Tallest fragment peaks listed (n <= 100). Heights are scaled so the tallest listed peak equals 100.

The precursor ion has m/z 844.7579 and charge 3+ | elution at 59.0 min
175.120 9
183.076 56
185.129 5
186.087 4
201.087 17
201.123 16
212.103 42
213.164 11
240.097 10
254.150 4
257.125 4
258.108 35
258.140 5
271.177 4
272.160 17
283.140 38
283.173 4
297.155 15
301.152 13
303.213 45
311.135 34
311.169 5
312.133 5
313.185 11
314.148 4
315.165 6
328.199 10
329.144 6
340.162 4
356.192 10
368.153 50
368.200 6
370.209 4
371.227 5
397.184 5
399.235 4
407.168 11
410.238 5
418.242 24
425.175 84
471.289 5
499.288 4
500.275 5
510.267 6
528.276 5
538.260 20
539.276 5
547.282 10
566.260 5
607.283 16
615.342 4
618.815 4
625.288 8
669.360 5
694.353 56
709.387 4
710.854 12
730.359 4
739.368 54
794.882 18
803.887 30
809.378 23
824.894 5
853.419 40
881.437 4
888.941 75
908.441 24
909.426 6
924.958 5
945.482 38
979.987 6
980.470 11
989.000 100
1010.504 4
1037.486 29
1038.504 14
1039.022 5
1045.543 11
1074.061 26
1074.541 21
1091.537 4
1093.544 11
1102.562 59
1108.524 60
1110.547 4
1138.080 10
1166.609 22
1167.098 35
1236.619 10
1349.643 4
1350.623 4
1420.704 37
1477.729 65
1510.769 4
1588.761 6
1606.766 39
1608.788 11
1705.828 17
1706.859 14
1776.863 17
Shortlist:
* EAGAGGLSIAVEGPSKAEVDFEDRK - 99%
Mods: none; Elemental formula: C108H174N30O40; Calculated monoisotopic mass: 2531.2504 Da; Explained intensity: 77%; Cleavages seen: 21 of 24; Protein: Uncharacterized protein (DPMN_118122, A0A9D4JN80); Protein's organism: Dreissena polymorpha; Observed mass: 2531.252 Da; Residues whose order the peaks leave open: E1-A2, P14-S15, R24-K25
What each peak is: 183.076 b2-H2O+, 185.129 internal IA, 186.087 internal GAG, 201.087 b2+, 201.123 internal LS, 240.097 b3-H2O+, 254.150 internal SIA-H2O, 257.125 internal AGAG, 258.108 b3+, 272.160 internal SIA, 301.152 a4+, 303.213 y2+, 311.135 b4-H2O+, 313.185 internal PSK, 315.165 internal GGLS, 329.144 b4+, 368.153 b5-H2O+, 370.209 internal GPSK, 371.227 internal GLSI, 418.242 y3+, 425.175 b6-H2O+, 538.260 b7-H2O+, 547.282 y4+, 618.815 y10++, 625.288 b8-H2O+, 694.353 y5+, 710.854 y12++, 730.359 y13-H2O++, 739.368 y13++, 794.882 y14-H2O++, 803.887 y14++, 809.378 y6+, 853.419 y15++, 888.941 y16++, 908.441 y7+, 945.482 y17++, 979.987 y18-H2O++, 989.000 y18++, 1037.486 y8+, 1045.543 y19++, 1074.061 y20++, 1093.544 y21-H2O++, 1102.562 y21++, 1108.524 y9+, 1138.080 y22++, 1236.619 y10+, 1420.704 y12+, 1477.729 y13+, 1588.761 y14-H2O+, 1606.766 y14+, 1705.828 y15+, 1706.859 b19-NH3+, 1776.863 y16+

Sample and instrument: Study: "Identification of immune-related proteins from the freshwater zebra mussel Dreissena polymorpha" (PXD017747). The sample under study is from Dreissena polymorpha. Cleaved with trypsin. The experiment used Q Exactive HF as its mass spectrometer.